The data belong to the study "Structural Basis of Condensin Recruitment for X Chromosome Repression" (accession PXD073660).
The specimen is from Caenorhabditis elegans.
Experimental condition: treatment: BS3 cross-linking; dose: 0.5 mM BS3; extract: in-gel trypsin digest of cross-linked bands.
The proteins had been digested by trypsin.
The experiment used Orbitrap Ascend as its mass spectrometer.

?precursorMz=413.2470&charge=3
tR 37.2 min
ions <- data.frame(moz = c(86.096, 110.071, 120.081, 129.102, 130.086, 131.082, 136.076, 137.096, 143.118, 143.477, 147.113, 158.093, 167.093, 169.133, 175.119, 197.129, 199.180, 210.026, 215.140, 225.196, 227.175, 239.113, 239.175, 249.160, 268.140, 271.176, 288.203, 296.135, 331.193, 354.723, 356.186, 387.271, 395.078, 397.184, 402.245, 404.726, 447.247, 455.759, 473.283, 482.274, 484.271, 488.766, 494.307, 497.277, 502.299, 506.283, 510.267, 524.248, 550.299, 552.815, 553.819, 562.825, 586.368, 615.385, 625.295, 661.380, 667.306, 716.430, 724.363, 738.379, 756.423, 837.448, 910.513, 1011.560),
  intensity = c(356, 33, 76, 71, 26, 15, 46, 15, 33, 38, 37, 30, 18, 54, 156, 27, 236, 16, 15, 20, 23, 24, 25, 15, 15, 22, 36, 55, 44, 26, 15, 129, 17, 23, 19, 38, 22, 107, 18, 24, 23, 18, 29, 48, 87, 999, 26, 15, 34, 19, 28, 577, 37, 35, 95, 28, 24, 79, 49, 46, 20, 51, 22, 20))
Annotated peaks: 506.283: y8(2+) | 562.825: y9(2+) | 86.096: L/I immonium | 199.180: a2 | 175.119: y1 | 387.271: y3 | 455.759: y7(2+) | 502.299: y4 | 716.430: y6 | 296.135: internal-TH(+57.02) | 497.277: y8-18(2+) | 288.203: y2 | 615.385: y5 | 110.071: H immonium | 158.093: y1-17 | 553.819: y9-18(2+) | 197.129: internal-IT-18 | 510.267: internal-ITH(+57.02)T | 227.175: b2 | 397.184: internal-TH(+57.02)T | 271.176: y2-17 | 447.247: y7-17(2+) | 910.513: y7 | 1011.560: y8 | 215.140: internal-IT | 268.140: internal-TH(+57.02)-28 | 524.248: internal-H(+57.02)TLD
Suggested sequence: LITH(+57.02)TLDVIR
Confidence in the match: 90%
Modified residues: carbamidomethylation on H4
Chemical formula: C55H96N16O16
Calculated mass: 1236.7190 Da
Share of listed intensity explained: 73%
Cleavages seen: 9 of 9
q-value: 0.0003
Residues the ladder does not order: none